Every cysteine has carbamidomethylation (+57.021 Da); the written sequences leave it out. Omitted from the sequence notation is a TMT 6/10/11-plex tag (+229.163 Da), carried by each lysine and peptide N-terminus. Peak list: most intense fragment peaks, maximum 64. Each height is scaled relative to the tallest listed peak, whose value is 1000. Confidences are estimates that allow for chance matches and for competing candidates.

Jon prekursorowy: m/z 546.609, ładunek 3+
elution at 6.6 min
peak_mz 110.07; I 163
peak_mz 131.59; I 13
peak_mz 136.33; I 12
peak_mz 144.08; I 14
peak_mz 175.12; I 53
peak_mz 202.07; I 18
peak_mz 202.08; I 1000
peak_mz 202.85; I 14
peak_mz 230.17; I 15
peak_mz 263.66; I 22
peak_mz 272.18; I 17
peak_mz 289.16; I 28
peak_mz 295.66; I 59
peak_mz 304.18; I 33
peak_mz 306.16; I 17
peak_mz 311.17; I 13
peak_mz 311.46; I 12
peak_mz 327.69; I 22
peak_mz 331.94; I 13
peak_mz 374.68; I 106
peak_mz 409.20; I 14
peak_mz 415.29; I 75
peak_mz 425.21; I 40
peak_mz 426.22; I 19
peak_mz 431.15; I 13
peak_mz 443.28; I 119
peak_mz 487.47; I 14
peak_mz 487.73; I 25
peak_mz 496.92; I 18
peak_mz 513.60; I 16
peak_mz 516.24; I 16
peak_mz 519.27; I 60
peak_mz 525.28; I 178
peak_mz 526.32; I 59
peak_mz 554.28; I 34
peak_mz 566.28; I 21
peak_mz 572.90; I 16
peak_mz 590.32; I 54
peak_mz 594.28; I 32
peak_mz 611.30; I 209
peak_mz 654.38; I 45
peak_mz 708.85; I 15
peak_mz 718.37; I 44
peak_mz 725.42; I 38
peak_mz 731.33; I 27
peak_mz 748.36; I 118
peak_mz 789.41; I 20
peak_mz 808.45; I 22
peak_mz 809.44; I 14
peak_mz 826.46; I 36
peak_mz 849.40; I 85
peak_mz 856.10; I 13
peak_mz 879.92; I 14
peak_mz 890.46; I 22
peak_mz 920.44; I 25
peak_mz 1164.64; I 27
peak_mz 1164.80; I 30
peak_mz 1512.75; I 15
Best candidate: GGVM[Oxidation]QATHGQHNR
Assignment confidence: secure, 99%
PTMs: oxidation on M4
Molecular formula: C63[13C]4H109N24[15N]O21S
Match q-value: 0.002
Order taken from the database: G1-V3
Annotation: 110.07: imm H; 175.12: y1; 230.17: intact tag; 289.16: y2; 306.16: y5++; 374.68: y6++; 409.20: y3-NH3; 415.29: a3; 425.21: y7++; 426.22: y3; 443.28: b3; 516.24: y9-NH3++; 525.28: precursor-CH4SO+++; 526.32: b4-CH4SO; 554.28: y4; 590.32: b4; 594.28: y5-NH3; 611.30: y5; 654.38: b5-CH4SO; 718.37: b5; 725.42: b6-CH4SO; 731.33: y6-NH3; 748.36: y6; 789.41: b6; 826.46: b7-CH4SO; 849.40: y7; 890.46: b7; 920.44: y8

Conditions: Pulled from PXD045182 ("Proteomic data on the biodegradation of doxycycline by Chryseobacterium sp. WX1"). The sample was taken from Chryseobacterium sp. P567. Recorded for this sample: strain: WX1; material: cells; time: 24 h; medium: doxycycline degradation medium. Proteins were subjected to digestion with trypsin. The mass spectrometer used was Orbitrap Exploris 480, with HCD as the fragmentation method.